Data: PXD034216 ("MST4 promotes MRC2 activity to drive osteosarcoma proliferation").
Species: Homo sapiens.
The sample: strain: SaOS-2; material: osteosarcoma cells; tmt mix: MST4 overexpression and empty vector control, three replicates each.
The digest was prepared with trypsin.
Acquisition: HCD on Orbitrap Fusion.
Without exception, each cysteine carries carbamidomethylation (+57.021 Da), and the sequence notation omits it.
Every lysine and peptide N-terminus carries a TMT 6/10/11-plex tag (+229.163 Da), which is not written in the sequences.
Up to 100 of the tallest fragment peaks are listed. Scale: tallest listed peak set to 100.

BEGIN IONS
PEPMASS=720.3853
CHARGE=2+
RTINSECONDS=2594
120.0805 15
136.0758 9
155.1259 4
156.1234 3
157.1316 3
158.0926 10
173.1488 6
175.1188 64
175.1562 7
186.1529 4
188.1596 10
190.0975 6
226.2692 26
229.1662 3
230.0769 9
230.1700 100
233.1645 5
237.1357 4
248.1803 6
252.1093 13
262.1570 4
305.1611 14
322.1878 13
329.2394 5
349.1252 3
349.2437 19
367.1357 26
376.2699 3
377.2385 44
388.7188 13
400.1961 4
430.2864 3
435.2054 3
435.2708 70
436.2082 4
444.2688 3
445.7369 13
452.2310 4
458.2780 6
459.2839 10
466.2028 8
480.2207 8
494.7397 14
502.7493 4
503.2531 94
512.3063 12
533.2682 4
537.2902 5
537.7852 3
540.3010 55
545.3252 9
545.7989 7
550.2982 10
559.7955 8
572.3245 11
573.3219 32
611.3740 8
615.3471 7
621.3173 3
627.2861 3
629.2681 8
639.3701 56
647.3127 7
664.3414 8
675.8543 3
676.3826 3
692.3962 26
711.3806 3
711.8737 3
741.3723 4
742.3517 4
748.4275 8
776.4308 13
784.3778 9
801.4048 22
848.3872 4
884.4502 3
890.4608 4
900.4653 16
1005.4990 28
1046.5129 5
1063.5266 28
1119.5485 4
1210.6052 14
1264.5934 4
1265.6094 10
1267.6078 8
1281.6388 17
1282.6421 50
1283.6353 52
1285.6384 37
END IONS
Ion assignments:
  175.1188 y1 +R
  322.1878 y2 +F
  435.2708 y3 +I
  550.2982 y4 +D
  664.3414 y5 +N
  801.4048 y6 +H
  900.4653 y7 +V
  1063.5266 y8 +Y
  377.2385 b1 +F
  540.3010 b2 +Y
  639.3701 b3 +V
  776.4308 b4 +H
  388.7188 b4^2
  445.7369 b5^2 +N
  1005.4990 b6 +D
  503.2531 b6^2
  559.7955 b7^2 +I
  158.0926 y1-NH3
  305.1611 y2-NH3
  533.2682 y4-NH3
  647.3127 y5-NH3
  784.3778 y6-NH3
  1046.5129 y8-NH3
  494.7397 b6-NH3^2
  349.2437 a1
  512.3063 a2
  611.3740 a3
  711.3806 prec-H2O^2
  711.8737 prec-NH3^2
  230.0769 internal-ND
  237.1357 internal-VH
  252.1093 internal-HN
  367.1357 internal-HND
  400.1961 internal-YVH
  466.2028 internal-VHND
  480.2207 internal-HNDI
  120.0805 imm. F
  136.0758 imm. Y
  230.1700 cleaved tag
Suggested sequence: FYVHNDIFR - 0.99
PTMs: only the fixed ones
Formula: C66[13C]4H99N16[15N]O16
Error: +0.0 ppm
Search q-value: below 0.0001
Source protein: Ras GTPase-activating protein-binding protein 1 (G3BP1, Q13283)
Position in protein: 124-132
Taxon: Homo sapiens
Precursor neutral mass: 1438.756 Da
Residues whose order the peaks leave open: none